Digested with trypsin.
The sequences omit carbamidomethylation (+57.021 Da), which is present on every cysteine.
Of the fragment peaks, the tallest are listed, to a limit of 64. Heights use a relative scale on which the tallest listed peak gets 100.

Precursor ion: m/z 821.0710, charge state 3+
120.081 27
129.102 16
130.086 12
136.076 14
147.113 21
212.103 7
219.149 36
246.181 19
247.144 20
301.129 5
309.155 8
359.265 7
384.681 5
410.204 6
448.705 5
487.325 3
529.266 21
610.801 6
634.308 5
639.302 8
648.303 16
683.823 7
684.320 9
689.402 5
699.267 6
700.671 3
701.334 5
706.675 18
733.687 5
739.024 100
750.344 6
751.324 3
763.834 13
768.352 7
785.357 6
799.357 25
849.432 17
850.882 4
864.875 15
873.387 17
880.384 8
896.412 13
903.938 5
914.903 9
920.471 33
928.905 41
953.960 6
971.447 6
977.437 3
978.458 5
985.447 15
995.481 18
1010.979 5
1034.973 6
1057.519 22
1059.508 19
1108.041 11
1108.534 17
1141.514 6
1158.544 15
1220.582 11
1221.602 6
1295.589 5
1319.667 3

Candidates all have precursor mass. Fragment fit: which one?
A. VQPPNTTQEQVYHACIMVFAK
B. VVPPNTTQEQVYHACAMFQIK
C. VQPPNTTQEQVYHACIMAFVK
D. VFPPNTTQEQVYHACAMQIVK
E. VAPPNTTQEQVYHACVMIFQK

Best fit: D

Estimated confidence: 99%
Fragment ions:
147.113 → y1
246.181 → y2
359.265 → y3
487.325 → y4
689.402 → y6
849.432 → y7
920.471 → y8
1057.519 → y9
529.266 → y9++
1220.582 → y10
610.801 → y10++
1319.667 → y11
953.960 → y16++
1010.979 → y17++
1059.508 → y18++
706.675 → y18+++
1108.041 → y19++
739.024 → y19+++
247.144 → b2
1108.534 → b19++
129.102 → y1-H2O
130.086 → y1-NH3
639.302 → b6-NH3
219.149 → a2
212.103 → internal-PN
301.129 → internal-YH
309.155 → internal-PPN
410.204 → internal-PPNT
120.081 → imm F
136.076 → imm Y